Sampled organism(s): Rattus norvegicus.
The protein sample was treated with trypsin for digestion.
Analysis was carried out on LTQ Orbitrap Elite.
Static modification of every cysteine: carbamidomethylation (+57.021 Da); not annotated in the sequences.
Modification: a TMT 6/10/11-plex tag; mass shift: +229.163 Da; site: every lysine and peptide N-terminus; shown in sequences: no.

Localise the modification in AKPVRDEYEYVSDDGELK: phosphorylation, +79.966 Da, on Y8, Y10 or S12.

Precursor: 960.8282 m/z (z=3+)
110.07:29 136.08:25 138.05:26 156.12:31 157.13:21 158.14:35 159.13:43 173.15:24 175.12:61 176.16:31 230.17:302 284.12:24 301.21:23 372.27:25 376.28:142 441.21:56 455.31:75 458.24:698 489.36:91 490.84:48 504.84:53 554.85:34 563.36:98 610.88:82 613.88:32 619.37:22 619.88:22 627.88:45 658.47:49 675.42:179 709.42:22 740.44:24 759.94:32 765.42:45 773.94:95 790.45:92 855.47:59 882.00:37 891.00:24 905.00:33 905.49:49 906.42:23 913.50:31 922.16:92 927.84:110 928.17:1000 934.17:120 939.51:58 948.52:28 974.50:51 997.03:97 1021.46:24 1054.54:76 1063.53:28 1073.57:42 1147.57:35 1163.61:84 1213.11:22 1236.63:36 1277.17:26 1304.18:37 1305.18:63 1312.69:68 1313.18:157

The site turns out to be S12: AKPVRDEYEYVS[Phospho]DDGELK. S12 accounts for b10²⁺ at 855.47 and b11²⁺ at 905.00, which Y10 cannot do. A fit to b9²⁺ at 773.94, b10²⁺ at 855.47 and b11²⁺ at 905.00 is obtained with S12 and not with Y8.

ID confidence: confident, 99%
Annotation: imm. Y at 136.08 | tag ion at 230.17 | b1 at 301.21 | y1 at 376.28 | y2 at 489.36 | b6-NH3²⁺ at 554.85 | b6²⁺ at 563.36 | b7-NH3²⁺ at 619.37 | b7²⁺ at 627.88 | b2 at 658.47 | y4 at 675.42 | b8²⁺ at 709.42 | b9-NH3²⁺ at 765.42 | b9²⁺ at 773.94 | y5 at 790.45 | b10²⁺ at 855.47 | b11²⁺ at 905.00 | p-H3PO4³⁺ at 928.17 | b12-H3PO4²⁺ at 939.51 | y7-H3PO4 at 974.50 | b13-H3PO4²⁺ at 997.03 | b14-H3PO4²⁺ at 1054.54 | y8-H3PO4 at 1073.57 | b16-H3PO4²⁺ at 1147.57 | y9-H3PO4 at 1236.63